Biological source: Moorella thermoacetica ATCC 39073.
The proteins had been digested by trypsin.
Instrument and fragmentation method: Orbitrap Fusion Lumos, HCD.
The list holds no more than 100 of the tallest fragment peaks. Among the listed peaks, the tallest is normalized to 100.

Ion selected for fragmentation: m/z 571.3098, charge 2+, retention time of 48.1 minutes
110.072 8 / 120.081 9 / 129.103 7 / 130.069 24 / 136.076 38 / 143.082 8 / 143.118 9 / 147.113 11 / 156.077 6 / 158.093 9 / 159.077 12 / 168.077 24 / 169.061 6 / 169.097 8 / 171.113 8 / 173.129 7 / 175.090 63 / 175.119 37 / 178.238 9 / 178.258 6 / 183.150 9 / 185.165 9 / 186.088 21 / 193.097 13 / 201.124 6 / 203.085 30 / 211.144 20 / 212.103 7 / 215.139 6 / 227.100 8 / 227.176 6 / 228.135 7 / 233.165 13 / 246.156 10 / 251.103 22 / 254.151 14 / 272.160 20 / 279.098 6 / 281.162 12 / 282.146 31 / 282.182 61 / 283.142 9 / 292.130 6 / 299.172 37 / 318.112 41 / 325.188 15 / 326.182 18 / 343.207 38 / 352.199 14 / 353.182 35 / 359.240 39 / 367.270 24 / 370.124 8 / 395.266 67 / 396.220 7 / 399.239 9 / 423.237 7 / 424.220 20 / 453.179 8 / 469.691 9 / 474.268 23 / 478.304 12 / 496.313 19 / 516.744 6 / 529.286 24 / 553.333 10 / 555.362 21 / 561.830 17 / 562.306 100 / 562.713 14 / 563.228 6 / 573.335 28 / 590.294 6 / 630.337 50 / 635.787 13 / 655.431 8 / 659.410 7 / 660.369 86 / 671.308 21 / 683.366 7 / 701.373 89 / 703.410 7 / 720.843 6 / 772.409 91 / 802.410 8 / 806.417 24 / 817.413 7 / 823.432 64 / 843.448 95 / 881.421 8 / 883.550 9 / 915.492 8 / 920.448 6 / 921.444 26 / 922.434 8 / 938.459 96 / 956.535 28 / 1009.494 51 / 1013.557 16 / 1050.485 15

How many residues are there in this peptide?
11 residues in total.

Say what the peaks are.
175.119 -> y1, 246.156 -> y2, 343.207 -> y3, 529.286 -> y4, 630.337 -> y5, 701.373 -> y6, 772.409 -> y7, 843.448 -> y8, 956.535 -> y9, 1013.557 -> y10, 186.088 -> b2, 299.172 -> b3, 326.182 -> y3-NH3, 683.366 -> y6-H2O, 168.077 -> b2-H2O, 169.061 -> b2-NH3, 281.162 -> b3-H2O, 282.146 -> b3-NH3, 352.199 -> b4-H2O, 353.182 -> b4-NH3, 423.237 -> b5-H2O, 424.220 -> b5-NH3, 158.093 -> a2, 562.306 -> p-H2O^2

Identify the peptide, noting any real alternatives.
QGLAAATWPAR - firm
Likely also present: MADYSVDIAR, charge 2, m/z 570.77; its peaks: 203.085 -> b2, 318.112 -> b3, 359.240 -> y3, 474.268 -> y4, 573.335 -> y5, 660.369 -> y6, 823.432 -> y7, 938.459 -> y8, 1009.494 -> y9